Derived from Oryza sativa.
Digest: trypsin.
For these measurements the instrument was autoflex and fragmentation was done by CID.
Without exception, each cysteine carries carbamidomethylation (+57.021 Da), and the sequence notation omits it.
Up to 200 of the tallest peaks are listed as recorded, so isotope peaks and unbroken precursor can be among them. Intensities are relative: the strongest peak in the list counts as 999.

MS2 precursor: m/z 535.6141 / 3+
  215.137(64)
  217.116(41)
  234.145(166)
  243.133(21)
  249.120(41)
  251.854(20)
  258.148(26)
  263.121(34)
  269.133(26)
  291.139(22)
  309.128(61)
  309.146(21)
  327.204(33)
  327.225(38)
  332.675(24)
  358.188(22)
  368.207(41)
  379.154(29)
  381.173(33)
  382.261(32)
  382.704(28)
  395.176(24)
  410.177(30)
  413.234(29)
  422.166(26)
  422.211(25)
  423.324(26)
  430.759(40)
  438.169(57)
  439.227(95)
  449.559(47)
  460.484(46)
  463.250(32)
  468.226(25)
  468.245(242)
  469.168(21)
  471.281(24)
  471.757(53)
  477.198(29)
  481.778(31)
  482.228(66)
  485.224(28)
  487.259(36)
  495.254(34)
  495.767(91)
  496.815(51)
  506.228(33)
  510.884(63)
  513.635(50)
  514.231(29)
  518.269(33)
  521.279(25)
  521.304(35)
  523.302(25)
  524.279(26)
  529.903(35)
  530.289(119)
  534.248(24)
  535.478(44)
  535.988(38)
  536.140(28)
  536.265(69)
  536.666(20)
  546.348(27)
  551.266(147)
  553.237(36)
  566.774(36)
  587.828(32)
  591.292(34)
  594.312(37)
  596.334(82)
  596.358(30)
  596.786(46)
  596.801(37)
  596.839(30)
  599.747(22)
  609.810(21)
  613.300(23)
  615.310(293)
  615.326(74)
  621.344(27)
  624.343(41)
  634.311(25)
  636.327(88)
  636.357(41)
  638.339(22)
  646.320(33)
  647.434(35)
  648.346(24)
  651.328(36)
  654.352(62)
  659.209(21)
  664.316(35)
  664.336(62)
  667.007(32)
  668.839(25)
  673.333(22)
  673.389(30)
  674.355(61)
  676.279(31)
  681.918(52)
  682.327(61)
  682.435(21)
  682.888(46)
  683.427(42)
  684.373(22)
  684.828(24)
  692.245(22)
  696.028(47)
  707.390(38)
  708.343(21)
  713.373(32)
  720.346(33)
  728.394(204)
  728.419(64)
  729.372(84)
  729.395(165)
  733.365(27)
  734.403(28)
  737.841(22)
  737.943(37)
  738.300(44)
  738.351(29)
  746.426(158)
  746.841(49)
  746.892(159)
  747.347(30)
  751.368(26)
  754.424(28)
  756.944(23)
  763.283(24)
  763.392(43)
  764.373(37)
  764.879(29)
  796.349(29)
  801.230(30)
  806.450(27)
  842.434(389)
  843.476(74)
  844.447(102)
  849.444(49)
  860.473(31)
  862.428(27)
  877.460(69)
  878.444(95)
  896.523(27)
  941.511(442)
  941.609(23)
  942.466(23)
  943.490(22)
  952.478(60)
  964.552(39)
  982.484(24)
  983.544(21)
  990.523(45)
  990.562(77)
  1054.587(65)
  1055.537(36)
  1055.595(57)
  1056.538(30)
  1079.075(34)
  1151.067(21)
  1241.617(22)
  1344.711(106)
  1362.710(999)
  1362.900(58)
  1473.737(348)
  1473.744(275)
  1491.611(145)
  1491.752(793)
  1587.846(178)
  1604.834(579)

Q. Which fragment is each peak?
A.
y2 234.145
y4 468.245
y5 615.310
y6 728.394
y7 842.434
y8 941.511
y9 1054.587
y10 2+ 596.334
y12 1362.710
y13 1491.752
b2 243.133
b5 551.266
b6 664.336
b6 2+ 332.675
b7 763.392
b8 877.460
b8 2+ 439.227
b9 990.523
b9 2+ 495.767
y2-NH3 217.116
y12-H2O 1344.711
y12-NH3 2+ 673.333
y13-H2O 1473.744
b6-H2O 646.320
b9-NH3 2+ 487.259
a2 215.137
parent 1604.834
internal GNH 309.128
internal IVN 327.204
internal GNHI 422.211
internal EGNH 438.169
internal LFSF 495.254
y6 isotope 729.395
y9 isotope 1055.595

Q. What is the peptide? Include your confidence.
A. LEGNHIVNLFSFSK
Certainty: very strong, 99%
Alternative assignments: n/a

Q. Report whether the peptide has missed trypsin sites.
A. No, none.